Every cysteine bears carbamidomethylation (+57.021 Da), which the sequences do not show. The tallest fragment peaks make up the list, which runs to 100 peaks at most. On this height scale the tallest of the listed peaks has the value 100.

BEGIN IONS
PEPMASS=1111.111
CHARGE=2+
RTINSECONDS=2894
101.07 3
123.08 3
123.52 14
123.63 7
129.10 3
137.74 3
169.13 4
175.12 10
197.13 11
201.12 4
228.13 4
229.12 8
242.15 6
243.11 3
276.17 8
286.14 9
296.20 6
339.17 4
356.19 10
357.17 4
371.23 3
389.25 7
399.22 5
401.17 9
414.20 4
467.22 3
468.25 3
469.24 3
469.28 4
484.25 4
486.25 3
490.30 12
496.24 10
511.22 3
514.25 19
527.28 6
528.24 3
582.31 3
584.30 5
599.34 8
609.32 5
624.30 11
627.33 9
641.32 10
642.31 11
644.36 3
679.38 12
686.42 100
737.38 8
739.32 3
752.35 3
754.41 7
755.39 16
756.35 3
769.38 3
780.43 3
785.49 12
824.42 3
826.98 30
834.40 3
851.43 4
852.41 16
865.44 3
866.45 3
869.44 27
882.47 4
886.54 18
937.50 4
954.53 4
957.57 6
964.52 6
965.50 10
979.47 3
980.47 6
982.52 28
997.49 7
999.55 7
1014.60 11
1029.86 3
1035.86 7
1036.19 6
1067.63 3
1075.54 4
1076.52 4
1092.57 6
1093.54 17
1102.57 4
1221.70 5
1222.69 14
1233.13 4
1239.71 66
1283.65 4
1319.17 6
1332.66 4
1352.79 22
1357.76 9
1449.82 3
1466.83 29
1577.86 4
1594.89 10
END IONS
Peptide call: IDIGDLQNLQPGATVPVTLTR
Match confidence: confident
Not ruled out: none found
Calculated monoisotopic mass: 2220.2114 Da; Intensity explained: 71%; Backbone bonds with an ion: 16 of 20; Neutral mass: 2220.207 Da; Order not fixed by the main ion series: I1-D2, I3-G4, Q10-P11, P16-V17
Peak labels: 101.07 -> immonium Q; 169.13 -> internal VP-CO; 175.12 -> y1; 197.13 -> internal VP; 201.12 -> a2; 228.13 -> internal NL; 229.12 -> b2; 242.15 -> internal LQ; 243.11 -> internal QN; 276.17 -> y2; 286.14 -> internal DIG; 296.20 -> internal VPV; 356.19 -> internal LQN; 357.17 -> internal DLQ; 371.23 -> a4; 389.25 -> y3; 399.22 -> b4; 401.17 -> internal DIGD; 414.20 -> internal GDLQ; 469.28 -> internal LQNL; 484.25 -> internal QNLQ; 486.25 -> a5; 490.30 -> y4; 496.24 -> b5-H2O; 514.25 -> b5; 599.34 -> a6; 609.32 -> b6-H2O; 627.33 -> b6; 686.42 -> y6; 737.38 -> b7-H2O; 755.39 -> b7; 785.49 -> y7; 851.43 -> b8-H2O; 852.41 -> b8-NH3; 869.44 -> b8; 886.54 -> y8; 954.53 -> a9; 957.57 -> y9; 964.52 -> b9-H2O; 965.50 -> b9-NH3; 982.52 -> b9; 1014.60 -> y10; 1092.57 -> b10-H2O; 1093.54 -> b10-NH3; 1221.70 -> y12-H2O; 1222.69 -> y12-NH3; 1239.71 -> y12; 1352.79 -> y13; 1449.82 -> y14-NH3; 1466.83 -> y14; 1577.86 -> y15-NH3; 1594.89 -> y15

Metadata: Cleavage enzyme: trypsin. Precursors were fragmented using HCD; instrument: Orbitrap Exploris 480.